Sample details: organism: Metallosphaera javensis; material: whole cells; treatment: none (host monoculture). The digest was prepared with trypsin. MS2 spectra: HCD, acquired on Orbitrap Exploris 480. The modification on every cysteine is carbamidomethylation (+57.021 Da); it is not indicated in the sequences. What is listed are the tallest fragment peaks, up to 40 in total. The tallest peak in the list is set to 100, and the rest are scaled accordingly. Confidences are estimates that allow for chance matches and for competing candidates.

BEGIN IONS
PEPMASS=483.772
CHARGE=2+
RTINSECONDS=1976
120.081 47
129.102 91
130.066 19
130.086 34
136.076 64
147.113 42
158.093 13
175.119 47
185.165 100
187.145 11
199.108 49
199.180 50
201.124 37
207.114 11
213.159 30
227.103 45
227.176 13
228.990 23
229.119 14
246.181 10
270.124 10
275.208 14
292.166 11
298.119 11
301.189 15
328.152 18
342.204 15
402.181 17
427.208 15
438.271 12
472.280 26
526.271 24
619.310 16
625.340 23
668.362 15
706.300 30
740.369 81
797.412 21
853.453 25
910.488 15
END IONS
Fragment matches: 175.119 is y(1)+, 427.208 is y(3)+, 526.271 is y(4)+, 625.340 is y(5)+, 740.369 is y(6)+, 853.453 is y(7)+, 227.176 is b(2)+, 342.204 is b(3)+, 158.093 is y(1)-NH3+, 199.180 is a(2)+
Possible peptides:
- IIDVVHDR: confident, 99%
PTMs: none; Theoretical neutral mass: 965.5294 Da; Explained intensity: 26%; Backbone bonds with an ion: 6 of 7; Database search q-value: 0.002; Observed mass: 965.529 Da; Specificity: one end was not made by the enzyme; Order not fixed by the main ion series: H6-D7